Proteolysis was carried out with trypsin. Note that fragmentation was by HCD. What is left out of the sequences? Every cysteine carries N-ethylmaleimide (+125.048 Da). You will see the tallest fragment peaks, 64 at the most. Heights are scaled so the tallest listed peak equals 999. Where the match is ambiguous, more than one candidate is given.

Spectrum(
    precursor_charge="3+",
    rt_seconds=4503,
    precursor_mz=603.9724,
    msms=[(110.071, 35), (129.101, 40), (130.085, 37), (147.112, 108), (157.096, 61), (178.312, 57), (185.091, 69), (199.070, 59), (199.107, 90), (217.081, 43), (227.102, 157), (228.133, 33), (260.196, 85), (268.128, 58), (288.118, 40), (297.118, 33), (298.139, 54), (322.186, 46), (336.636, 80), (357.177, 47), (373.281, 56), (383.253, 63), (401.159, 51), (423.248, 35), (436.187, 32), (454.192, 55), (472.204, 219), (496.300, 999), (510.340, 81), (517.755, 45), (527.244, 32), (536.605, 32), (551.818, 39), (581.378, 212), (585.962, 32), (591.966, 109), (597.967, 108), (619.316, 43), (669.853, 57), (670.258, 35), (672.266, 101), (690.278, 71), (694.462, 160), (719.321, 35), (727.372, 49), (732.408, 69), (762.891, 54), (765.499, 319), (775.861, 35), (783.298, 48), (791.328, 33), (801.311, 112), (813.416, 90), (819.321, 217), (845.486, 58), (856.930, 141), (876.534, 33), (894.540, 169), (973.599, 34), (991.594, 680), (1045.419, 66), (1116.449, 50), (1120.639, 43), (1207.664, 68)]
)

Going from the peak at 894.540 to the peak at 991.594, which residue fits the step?
Observed 97.054, residue mass 97.053, matched to proline (P).

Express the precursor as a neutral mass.
1808.895 Da. Working: subtract the proton mass 1.00728 from the m/z, then multiply by 3.

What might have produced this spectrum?
PSTADMSEPEAIAHLLK
How sure: 0.99

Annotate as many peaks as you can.
110.071 → imm H
129.101 → y1-H2O
130.085 → y1-NH3
147.112 → y1
157.096 → a2
185.091 → b2
199.070 → int SE-H2O
199.107 → int EP-CO
217.081 → int SE
227.102 → int EP
260.196 → y2
268.128 → b3-H2O
288.118 → int TAD
298.139 → int PEA
322.186 → int IAH
357.177 → b4
373.281 → y3
383.253 → y7 2+
454.192 → b5-H2O
472.204 → b5
496.300 → y9 2+
510.340 → y4
551.818 → y10-H2O 2+
581.378 → y5
597.967 → precursor-H2O 3+
619.316 → int PEAIAH
669.853 → y12 2+
672.266 → b7-H2O
690.278 → b7
694.462 → y6
719.321 → b14 2+
727.372 → y13 2+
762.891 → y14 2+
765.499 → y7
775.861 → b15 2+
791.328 → a8
801.311 → b8-H2O
813.416 → y15 2+
819.321 → b8
856.930 → y16 2+
876.534 → y8-H2O
894.540 → y8
991.594 → y9
1045.419 → b10
1116.449 → b11
1120.639 → y10
1207.664 → y11

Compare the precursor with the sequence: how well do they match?
The m/z calculates to 603.9732, so the error is -1.4 ppm.

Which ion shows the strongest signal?
The peak at m/z 496.300 is y9 2+: the last 9 residues (PEAIAHLLK), charge 2+.